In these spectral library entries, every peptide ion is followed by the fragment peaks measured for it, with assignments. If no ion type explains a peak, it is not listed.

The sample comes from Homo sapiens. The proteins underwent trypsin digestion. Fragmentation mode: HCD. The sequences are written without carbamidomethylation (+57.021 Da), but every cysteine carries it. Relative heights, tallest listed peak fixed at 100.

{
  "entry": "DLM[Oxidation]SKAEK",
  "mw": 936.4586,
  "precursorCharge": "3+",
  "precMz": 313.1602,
  "mz": [129.102,130.086,147.113,201.123,235.075,258.144,272.658,276.155,281.663,323.181,346.175,346.670,347.192,355.180,379.722,411.723,416.211,475.288,562.319,709.357],
  "intensity": [39.1,16.0,28.2,100.0,5.6,11.0,20.0,7.8,23.5,32.1,9.0,5.7,22.4,65.2,10.4,12.7,5.9,6.7,24.0,6.8],
  "ion": ["y1-H2O","y1-NH3","y1","a2","int(M[Oxidation]S)","y2-H2O","y5-H2O²⁺","y2","y5²⁺","y6-CH4SO²⁺","y6-H2O²⁺","y6-NH3²⁺","y3","y6²⁺","y7-CH4SO²⁺","y7²⁺","int(SKAE)","y4","y5","y6"]
}
Match probability: 0.99

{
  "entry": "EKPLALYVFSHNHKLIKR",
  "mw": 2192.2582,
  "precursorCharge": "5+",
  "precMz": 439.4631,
  "mz": [110.073,120.082,136.077,175.120,235.146,240.136,258.148,263.142,282.184,416.298,450.275,460.278,514.633,521.315,523.325,529.386,539.324,558.330,566.844,631.366,631.872,640.378,657.480,689.915,794.539,908.581],
  "intensity": [16.8,27.1,100.0,34.9,68.5,7.6,7.0,6.7,23.3,13.4,22.2,8.3,7.2,39.3,28.7,27.7,8.2,7.0,48.0,17.3,20.8,75.7,16.5,24.0,16.3,15.3],
  "ion": ["imm(H)","imm(F)","imm(Y)","y1","int(YV-CO)","b2-H2O","b2","int(YV)","int(PLA)","y3","b4-H2O","y11³⁺","y12³⁺","b5-H2O","y8²⁺","y4","b5","y9-NH3²⁺","y9²⁺","y10-H2O²⁺","y10-NH3²⁺","y10²⁺","y5","y11²⁺","y6","y7"]
}
Match probability: 0.99